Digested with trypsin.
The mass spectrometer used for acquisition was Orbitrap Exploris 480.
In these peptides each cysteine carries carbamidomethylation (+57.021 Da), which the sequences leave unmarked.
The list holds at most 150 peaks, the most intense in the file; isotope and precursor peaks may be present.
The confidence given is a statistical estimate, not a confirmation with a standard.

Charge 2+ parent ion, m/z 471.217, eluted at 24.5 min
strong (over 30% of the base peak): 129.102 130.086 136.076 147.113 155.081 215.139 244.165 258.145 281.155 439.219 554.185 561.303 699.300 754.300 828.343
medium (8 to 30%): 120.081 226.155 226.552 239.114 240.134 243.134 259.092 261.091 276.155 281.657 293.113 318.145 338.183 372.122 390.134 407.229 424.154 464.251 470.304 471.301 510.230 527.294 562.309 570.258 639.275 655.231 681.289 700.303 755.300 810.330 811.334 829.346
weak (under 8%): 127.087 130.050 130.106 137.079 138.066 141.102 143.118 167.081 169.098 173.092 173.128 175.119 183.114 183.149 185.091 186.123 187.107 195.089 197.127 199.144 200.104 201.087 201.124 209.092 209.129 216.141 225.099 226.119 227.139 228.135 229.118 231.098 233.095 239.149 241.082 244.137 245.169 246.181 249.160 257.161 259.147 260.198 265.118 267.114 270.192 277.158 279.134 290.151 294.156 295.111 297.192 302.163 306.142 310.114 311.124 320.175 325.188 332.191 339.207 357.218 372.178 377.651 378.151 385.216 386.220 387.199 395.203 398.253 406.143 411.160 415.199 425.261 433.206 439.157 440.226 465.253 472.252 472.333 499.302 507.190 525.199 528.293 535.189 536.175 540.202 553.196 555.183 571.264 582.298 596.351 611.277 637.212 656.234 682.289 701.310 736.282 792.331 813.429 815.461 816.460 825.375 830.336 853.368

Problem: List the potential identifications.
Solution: IEEMYEK
Confidence in the match: 0.99
Next best: none close

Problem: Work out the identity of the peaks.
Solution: 147.113 y1, 276.155 y2, 439.219 y3, 570.258 y4, 699.300 y5, 828.343 y6, 243.134 b2, 372.178 b3, 129.102 y1-H2O, 130.086 y1-NH3, 258.145 y2-H2O, 681.289 y5-H2O, 810.330 y6-H2O, 215.139 a2, 372.122 int(EEM-H2O), 390.134 int(EEM), 406.143 int(EMY-H2O), 424.154 int(EMY), 553.196 int(EEMY), 136.076 Imm-Y, 130.106 y1-H2O M+1, 137.079 Imm-Y M+1, 216.141 a2 M+1, 244.137 b2 M+1, 259.147 y2-H2O M+1, 277.158 y2 M+1, 440.226 y3 M+1, 571.264 y4 M+1, 682.289 y5-H2O M+1, 700.303 y5 M+1, 701.310 y5 M+2, 811.334 y6-H2O M+1, 829.346 y6 M+1

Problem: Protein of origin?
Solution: Ribonuclease Y (rny, H9UDW2), residues 281 to 287.

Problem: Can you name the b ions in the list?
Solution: b2 and b3.

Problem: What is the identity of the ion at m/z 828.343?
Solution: Peak at m/z 828.343, assigned y6: the last 6 residues (EEMYEK), charge 1+.